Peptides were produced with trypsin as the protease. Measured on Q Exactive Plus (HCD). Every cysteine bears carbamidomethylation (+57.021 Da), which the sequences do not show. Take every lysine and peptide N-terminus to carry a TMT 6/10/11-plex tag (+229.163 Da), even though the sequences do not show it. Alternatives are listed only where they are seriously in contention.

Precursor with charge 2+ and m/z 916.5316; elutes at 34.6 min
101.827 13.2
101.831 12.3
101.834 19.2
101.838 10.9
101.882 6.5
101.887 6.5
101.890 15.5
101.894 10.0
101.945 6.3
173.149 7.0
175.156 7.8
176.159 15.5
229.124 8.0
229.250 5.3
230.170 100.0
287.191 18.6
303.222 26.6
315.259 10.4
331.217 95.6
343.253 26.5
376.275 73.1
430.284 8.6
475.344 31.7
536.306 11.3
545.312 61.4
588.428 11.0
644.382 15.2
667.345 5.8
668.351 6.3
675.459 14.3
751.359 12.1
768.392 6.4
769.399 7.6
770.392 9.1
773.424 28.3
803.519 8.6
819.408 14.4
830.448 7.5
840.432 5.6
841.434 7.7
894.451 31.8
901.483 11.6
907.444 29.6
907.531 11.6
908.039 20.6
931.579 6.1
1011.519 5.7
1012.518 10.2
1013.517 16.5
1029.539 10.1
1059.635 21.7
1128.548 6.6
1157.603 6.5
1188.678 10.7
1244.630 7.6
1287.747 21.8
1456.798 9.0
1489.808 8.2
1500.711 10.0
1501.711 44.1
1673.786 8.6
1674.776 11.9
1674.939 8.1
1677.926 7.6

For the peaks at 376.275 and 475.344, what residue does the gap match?
Peak-to-peak difference 99.069; matches valine (V), residue mass 99.068.

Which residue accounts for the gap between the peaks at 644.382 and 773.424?
The observed gap, 129.042, agrees with the residue mass of glutamate (E), 129.043.

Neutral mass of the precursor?
1831.049 Da, obtained as 2 × (m/z − 1.00728).

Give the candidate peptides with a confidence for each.
LSDVEGAQQSIVK (almost certain, 99%)

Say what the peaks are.
* 230.170 = whole tag
* 315.259 = a1
* 343.253 = b1
* 376.275 = y1
* 430.284 = b2
* 475.344 = y2
* 545.312 = b3
* 588.428 = y3
* 644.382 = b4
* 675.459 = y4
* 773.424 = b5
* 803.519 = y5
* 830.448 = b6
* 901.483 = b7
* 907.531 = precursor-H2O^2
* 908.039 = precursor-H2O^2 13C
* 931.579 = y6
* 1012.518 = b8-NH3
* 1029.539 = b8
* 1059.635 = y8
* 1157.603 = b9
* 1188.678 = y9
* 1244.630 = b10
* 1287.747 = y10
* 1489.808 = y12
Probably co-isolated: TPFEDTAATMCK, charge 2, m/z 915.46; its peaks: y2 536.306, y3 667.345, y4 768.392, b5 819.408, y7 1011.519